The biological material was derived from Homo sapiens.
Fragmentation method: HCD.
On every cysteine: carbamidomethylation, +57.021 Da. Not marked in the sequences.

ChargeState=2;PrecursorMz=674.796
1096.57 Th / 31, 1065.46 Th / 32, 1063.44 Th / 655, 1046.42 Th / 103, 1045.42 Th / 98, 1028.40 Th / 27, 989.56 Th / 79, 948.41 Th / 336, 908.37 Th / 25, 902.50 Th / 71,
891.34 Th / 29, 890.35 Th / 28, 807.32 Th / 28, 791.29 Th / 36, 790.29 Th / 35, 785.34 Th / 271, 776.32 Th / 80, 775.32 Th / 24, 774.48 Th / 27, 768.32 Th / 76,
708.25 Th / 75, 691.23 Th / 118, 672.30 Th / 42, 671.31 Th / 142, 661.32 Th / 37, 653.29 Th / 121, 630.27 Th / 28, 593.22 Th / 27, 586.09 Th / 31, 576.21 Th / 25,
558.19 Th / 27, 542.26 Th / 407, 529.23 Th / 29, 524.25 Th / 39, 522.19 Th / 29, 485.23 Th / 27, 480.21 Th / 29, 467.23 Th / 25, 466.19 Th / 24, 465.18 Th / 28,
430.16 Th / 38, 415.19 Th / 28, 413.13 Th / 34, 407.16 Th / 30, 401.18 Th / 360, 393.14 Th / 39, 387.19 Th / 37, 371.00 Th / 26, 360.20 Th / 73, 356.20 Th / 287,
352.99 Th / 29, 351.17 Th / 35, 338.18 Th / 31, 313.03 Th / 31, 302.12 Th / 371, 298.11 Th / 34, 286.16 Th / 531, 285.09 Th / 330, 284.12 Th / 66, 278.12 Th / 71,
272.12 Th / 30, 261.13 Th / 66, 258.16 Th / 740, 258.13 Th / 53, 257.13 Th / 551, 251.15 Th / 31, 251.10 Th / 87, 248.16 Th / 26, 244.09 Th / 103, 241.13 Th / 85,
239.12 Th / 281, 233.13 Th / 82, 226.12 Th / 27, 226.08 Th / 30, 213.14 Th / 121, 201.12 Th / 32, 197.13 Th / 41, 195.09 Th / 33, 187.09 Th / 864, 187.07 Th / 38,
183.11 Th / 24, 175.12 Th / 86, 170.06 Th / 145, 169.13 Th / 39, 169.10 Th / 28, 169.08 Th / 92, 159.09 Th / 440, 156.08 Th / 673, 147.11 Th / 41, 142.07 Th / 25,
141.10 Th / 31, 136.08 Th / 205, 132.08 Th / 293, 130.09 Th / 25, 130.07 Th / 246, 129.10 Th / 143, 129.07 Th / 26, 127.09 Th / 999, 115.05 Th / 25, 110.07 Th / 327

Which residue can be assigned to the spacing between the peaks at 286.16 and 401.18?
Taking the difference yields 115.02, in agreement with aspartate (D), residue mass 115.03.

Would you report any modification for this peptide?
Modifications to report: none.

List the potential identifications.
VWDYNEGEVTH - 99%

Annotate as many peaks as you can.
a2 at 258.16, y1 at 156.08, y9 at 1063.44, y2 at 257.13, b2 at 286.16, imm(W) at 159.09, y5 at 542.26, int. WD at 302.12, b3 at 401.18, y8 at 948.41, imm(H) at 110.07, y3 at 356.20, y2-H2O at 239.12, y7 at 785.34, imm(Y) at 136.08, y6 at 671.31, y6-H2O at 653.29, int. NE at 244.09, y9-NH3 at 1046.42, y9-H2O at 1045.42, y7-NH3 at 768.32, int. YN at 278.12, int. DYN at 393.14, y5-H2O at 524.25, int. EG at 187.07, int. NEGE at 430.16, int. GEVT at 387.19, int. VT at 201.12, y3-H2O at 338.18, int. YNE at 407.16, int. NE-H2O at 226.08, int. DYNE at 522.19, int. WDY at 465.18, y4 at 485.23, y4-H2O at 467.23, int. VT-H2O at 183.11, y8-NH3++ at 466.19

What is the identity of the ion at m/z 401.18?
m/z 401.18 corresponds to b3, i.e. the first 3 residues (VWD), charge 1+.

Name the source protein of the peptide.
Cilia- and flagella-associated protein 52 (CFAP52, Q8N1V2), residues 571 to 581.

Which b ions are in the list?
b2 and b3.

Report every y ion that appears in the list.
y1, y2, y3, y4, y5, y6, y7, y8 and y9.